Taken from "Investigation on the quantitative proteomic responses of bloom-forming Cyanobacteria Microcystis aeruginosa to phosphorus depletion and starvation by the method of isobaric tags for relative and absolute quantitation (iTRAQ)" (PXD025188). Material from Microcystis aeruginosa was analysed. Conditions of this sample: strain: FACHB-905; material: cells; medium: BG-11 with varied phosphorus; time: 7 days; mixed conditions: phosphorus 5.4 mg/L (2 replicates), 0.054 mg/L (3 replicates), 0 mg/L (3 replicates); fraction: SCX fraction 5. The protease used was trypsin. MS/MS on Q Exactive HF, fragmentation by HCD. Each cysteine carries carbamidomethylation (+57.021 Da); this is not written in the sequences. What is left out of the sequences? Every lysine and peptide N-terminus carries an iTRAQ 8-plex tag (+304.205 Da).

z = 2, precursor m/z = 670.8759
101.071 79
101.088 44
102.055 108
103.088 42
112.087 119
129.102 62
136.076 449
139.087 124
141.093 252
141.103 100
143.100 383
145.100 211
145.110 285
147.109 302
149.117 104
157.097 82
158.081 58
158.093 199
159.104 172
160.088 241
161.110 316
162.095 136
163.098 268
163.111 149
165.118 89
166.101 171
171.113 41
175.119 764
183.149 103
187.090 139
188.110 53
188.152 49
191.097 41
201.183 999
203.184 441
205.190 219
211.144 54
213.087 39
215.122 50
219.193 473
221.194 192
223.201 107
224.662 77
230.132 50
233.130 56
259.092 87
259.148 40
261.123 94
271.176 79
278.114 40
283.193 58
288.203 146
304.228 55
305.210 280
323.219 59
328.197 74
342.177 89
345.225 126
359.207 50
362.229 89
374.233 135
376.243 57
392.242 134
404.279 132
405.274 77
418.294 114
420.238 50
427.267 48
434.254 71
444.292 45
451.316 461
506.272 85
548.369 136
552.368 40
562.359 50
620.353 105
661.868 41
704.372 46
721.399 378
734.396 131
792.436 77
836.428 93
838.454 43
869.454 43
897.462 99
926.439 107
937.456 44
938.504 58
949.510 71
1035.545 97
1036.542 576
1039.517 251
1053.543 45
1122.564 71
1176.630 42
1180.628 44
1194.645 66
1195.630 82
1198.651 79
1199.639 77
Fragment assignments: 175.119 (y1) | 288.203 (y2) | 345.225 (y3) | 444.292 (y4) | 721.399 (y6) | 836.428 (y7) | 949.510 (y8) | 392.242 (b1) | 620.353 (b3) | 734.396 (b4) | 897.462 (b5) | 1053.543 (b7) | 158.093 (y1-NH3) | 271.176 (y2-NH3) | 328.197 (y3-NH3) | 427.267 (y4-NH3) | 704.372 (y6-NH3) | 1035.545 (b7-H2O) | 661.868 (parent-H2O++) | 112.087 (Imm-R-NH3) | 136.076 (Imm-Y)
Hits:
- SLN(+0.98)NYVGLR	99%
Calculated monoisotopic mass: 1339.7403 Da
Error: -2.3 ppm
Explained intensity: 23%
Bond coverage: 8 of 8
Measured neutral mass: 1339.737 Da